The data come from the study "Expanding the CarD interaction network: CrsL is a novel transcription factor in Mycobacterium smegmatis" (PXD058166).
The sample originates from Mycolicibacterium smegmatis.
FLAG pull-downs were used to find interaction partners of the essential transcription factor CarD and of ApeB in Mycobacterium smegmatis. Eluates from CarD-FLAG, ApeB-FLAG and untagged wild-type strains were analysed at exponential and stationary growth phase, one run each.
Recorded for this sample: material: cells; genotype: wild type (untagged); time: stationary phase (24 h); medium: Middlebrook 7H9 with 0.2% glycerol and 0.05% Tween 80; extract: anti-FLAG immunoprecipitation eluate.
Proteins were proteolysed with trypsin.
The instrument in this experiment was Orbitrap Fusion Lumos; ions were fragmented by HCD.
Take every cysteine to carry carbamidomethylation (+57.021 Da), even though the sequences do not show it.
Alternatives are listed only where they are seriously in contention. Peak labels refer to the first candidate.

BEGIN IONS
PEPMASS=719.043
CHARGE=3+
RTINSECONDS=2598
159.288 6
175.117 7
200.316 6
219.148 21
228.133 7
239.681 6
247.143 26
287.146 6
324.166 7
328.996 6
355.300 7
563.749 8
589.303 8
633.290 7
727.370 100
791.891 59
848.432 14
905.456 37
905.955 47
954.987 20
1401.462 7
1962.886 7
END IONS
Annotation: 175.117 y1 | 219.148 a2 | 228.133 int. NI | 247.143 b2 | 589.303 y4 | 727.370 y13++ | 791.891 y14++ | 848.432 y15++ | 905.456 y16++ | 905.955 y16++ 13C | 954.987 y17++
Top candidate: VFVNIEPASPGINLDREER
Certainty: probable
Could also be: nothing close
Source protein: Zn-dependent hydrolase of the beta-lactamase fold-like protein (MSMEI_5488, I7FSV3)
Neutral mass: 2154.107 Da